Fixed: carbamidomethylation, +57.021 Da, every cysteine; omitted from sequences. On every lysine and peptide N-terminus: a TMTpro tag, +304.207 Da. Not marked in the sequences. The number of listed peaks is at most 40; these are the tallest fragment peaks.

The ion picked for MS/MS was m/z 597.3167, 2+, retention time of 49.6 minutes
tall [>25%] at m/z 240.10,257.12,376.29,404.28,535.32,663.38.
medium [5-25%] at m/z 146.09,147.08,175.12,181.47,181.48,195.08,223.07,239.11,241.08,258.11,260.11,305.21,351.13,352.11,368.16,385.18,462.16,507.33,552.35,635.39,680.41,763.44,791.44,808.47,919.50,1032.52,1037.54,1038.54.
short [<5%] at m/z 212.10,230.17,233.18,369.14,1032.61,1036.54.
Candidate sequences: {"VMQQQQQ": 0.98}
Modifications: only the fixed ones; Calculated monoisotopic mass: 1192.6195 Da; Share of listed intensity explained: 64%; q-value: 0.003; Measured neutral mass: 1192.619 Da
Peaks accounted for: 404.28 -> b1; 535.32 -> b2; 663.38 -> b3; 257.12 -> y2-H2O; 376.29 -> a1; 791.44 -> b4; 147.08 -> y1; 258.11 -> y2-NH3; 305.21 -> whole tag; 635.39 -> a3; 385.18 -> y3-H2O; 763.44 -> a4; 507.33 -> a2; 919.50 -> b5; 260.11 -> int(MQ)

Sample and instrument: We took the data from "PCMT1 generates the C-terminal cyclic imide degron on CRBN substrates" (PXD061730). Organisms in this study: Homo sapiens and Mus musculus. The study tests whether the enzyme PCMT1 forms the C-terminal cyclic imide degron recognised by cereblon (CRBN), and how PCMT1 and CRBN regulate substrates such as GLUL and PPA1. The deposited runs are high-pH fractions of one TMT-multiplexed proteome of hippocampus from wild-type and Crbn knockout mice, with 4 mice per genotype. Recorded for this sample: run type: fraction series; material: hippocampus; tmt channels: wild type and Crbn knockout mice (4 each); fraction: 14. The proteins underwent trypsin digestion. The instrument was Orbitrap Eclipse, and the fragmentation method was HCD.